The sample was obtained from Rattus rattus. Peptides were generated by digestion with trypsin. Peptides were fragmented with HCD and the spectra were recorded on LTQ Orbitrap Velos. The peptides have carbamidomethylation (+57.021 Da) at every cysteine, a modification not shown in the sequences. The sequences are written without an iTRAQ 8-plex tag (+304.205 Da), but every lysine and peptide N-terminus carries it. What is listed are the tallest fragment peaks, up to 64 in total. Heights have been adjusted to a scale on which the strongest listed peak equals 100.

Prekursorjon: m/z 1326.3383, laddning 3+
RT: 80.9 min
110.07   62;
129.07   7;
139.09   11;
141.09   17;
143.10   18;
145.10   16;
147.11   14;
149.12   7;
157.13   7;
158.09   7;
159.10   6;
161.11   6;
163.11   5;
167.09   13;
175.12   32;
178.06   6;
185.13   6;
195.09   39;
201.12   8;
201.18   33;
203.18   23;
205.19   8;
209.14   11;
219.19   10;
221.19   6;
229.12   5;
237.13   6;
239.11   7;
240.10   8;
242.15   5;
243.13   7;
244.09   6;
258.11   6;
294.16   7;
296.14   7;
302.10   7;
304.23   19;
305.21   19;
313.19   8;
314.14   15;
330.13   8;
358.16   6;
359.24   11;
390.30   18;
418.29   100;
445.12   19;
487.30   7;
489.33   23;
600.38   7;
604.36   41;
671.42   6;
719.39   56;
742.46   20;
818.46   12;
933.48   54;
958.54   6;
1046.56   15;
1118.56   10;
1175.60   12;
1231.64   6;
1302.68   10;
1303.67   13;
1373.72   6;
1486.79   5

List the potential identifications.
LADDVDLEQVANETHGHVGADLAALCSEAALQAIR
Confidence: high

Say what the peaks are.
418.29 → b1
110.07 → imm. H
719.39 → b4
933.48 → b6
604.36 → b3
195.09 → int. HG
175.12 → y1
489.33 → b2
742.46 → y7
305.21 → cleaved tag
390.30 → a1
1046.56 → b7
167.09 → int. HG-CO
1303.67 → b9
818.46 → b5
1175.60 → b8
359.24 → y3
209.14 → int. HV-CO
1118.56 → y10
1302.68 → y12
313.19 → int. ALQ
330.13 → int. DDV
201.12 → int. DL-CO
240.10 → int. EQ-H2O
294.16 → int. GHV
302.10 → int. ADD
487.30 → y4
239.11 → int. TH
296.14 → int. THG
600.38 → y5
157.13 → int. LA-CO
158.09 → y1-NH3
129.07 → int. GA
243.13 → int. LE
958.54 → y9
671.42 → y6
185.13 → int. LA
1373.72 → y13
244.09 → int. NE
1231.64 → y11
358.16 → int. DLE
258.11 → int. EQ
237.13 → int. HV
1486.79 → y14
229.12 → int. DL
242.15 → int. LQ

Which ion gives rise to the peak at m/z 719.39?
The peak at m/z 719.39 belongs to b4, i.e. the first 4 residues (LADD), charge 1+.